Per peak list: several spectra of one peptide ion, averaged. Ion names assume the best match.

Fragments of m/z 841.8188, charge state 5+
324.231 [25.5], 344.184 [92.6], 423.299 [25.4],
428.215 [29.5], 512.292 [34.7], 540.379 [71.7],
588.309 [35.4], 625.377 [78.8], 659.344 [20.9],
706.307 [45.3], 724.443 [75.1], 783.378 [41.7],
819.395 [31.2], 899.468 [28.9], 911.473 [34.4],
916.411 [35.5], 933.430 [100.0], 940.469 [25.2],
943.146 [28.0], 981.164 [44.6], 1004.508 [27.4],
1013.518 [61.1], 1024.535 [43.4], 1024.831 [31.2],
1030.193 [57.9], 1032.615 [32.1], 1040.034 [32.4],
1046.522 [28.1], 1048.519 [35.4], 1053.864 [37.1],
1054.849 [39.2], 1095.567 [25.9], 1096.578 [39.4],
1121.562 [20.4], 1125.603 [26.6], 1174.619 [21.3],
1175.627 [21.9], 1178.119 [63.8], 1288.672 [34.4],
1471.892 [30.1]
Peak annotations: internal QDAL (428.215), b6 (706.307), y6 (783.378), b7 (819.395), y22+++ (899.468), y7 (911.473), b8-NH3 (916.411), b8 (933.430), y15++ (940.469), y23+++ (943.146), y24+++ (981.164), y16++ (1004.508), y25+++ (1030.193), y17++ (1040.034), b9 (1046.522), y26+++ (1053.864), y18++ (1096.578), y9 (1125.603), y19++ (1178.119), y10 (1288.672)
Call: YLDQDALNIAFNMNNIYLAKDFDTIYTLKNELHDR
Match probability: 0.99
Formula: C189H286N48O59S
Explained intensity: 49%
Bond coverage: 17 of 34
Residues the ladder does not order: Y1-A6, N14-I16, D21-I25, T27-L28, N30-R35

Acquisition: Origin (species): Escherichia coli. Note that fragmentation was by HCD.